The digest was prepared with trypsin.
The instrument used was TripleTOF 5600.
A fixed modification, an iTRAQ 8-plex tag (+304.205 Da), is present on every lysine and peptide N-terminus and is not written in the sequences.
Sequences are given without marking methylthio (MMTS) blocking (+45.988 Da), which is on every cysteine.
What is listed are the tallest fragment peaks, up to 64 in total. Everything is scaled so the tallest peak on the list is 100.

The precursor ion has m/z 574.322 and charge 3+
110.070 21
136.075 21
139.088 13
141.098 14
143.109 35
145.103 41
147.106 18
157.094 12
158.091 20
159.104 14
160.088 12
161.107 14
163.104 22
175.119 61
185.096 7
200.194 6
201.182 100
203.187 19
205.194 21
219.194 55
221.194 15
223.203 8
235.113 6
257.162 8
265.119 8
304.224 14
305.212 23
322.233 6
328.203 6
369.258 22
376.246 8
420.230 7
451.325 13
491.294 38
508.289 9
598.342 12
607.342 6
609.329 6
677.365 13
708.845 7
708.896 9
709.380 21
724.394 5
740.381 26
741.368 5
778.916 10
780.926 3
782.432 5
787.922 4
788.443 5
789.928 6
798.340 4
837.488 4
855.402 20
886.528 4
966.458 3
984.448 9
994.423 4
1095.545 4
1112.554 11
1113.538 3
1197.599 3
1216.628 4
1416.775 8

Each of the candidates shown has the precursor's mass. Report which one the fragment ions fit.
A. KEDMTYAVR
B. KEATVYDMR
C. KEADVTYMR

Answer: A (KEDMTYAVR). b and y ion matches: 10 for A, 4 for B and 5 for C.

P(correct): 99%
Fragment ions: 136.075 -> Imm-Y | 158.091 -> y1-NH3 | 175.119 -> y1 | 257.162 -> y2-NH3 | 305.212 -> whole tag | 328.203 -> y3-NH3 | 369.258 -> b1²⁺ | 491.294 -> b3²⁺ | 508.289 -> y4 | 598.342 -> b5-H2O²⁺ | 607.342 -> b5²⁺ | 609.329 -> y5 | 724.394 -> b7²⁺ | 740.381 -> y6 | 855.402 -> y7 | 984.448 -> y8